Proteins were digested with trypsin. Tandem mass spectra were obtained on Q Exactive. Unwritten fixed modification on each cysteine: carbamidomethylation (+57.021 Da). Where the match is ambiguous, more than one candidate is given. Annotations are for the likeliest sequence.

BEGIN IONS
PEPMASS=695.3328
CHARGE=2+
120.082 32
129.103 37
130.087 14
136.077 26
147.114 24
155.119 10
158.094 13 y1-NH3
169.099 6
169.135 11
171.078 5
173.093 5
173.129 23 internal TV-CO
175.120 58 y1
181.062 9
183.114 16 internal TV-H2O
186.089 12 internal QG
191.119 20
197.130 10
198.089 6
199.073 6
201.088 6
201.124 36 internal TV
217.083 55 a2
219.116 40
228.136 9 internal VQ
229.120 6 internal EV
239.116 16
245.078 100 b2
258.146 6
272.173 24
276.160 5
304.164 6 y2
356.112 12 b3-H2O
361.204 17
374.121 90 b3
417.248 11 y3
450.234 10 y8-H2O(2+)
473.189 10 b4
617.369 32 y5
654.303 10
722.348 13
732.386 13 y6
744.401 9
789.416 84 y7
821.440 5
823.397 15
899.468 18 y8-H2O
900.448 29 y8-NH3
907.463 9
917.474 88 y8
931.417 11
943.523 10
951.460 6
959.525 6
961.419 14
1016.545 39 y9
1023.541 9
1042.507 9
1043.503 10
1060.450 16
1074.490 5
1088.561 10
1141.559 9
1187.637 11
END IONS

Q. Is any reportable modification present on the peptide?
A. No, none.

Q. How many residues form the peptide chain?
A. Peptide length = 12 residues.

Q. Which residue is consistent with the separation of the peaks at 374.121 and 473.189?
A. A gap of 99.068 fits valine (V), residue mass 99.068.

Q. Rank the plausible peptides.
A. DEEVQGDTVIER (0.99)